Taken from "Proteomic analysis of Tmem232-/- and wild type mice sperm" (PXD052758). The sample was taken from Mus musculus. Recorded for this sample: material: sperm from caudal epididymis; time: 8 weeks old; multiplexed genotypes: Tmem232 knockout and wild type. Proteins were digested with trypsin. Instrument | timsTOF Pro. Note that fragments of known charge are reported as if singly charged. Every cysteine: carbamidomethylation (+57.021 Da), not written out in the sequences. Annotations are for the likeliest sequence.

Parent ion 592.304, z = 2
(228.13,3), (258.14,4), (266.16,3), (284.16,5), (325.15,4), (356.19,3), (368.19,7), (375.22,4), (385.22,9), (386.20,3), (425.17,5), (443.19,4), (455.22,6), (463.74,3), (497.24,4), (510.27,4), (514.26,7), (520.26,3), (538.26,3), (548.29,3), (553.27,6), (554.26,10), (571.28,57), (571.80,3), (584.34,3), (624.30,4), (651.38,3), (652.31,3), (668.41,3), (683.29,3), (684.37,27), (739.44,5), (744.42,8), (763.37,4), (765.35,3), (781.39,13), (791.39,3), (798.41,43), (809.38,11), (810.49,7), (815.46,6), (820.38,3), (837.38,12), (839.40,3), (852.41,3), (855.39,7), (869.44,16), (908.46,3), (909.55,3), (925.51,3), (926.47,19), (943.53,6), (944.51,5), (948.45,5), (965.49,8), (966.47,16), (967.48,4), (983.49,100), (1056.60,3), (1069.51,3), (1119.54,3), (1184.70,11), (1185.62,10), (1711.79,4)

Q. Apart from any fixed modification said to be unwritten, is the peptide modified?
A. No.

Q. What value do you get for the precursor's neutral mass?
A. Using (m/z − 1.00728) × 2, the mass is 1182.593 Da.

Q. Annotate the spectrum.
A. internal-GANL (356.19), b5-H2O (368.19), y3 (385.22), b5 (386.20), internal-GETH (425.17), y9-NH3²⁺ (455.22), y9²⁺ (463.74), y4-NH3 (497.24), y4 (514.26), y5-H2O (553.27), y5-NH3 (554.26), y5 (571.28), y6 (684.37), b9-H2O (781.39), y7 (798.41), y8-NH3 (852.41), y8 (869.44), y9-H2O (908.46), y9 (926.47), y10-H2O (965.49), y10-NH3 (966.47), y10 (983.49)

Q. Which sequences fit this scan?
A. SLGGANLGETHK (confidence 99%)

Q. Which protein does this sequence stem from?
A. CUB and zona pellucida-like domain-containing protein 1 (Cuzd1, P70412), residues 35 to 46.

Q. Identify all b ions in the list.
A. b5.

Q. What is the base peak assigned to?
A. That peak, m/z 983.49, is y10: the last 10 residues (GGANLGETHK), charge 1+.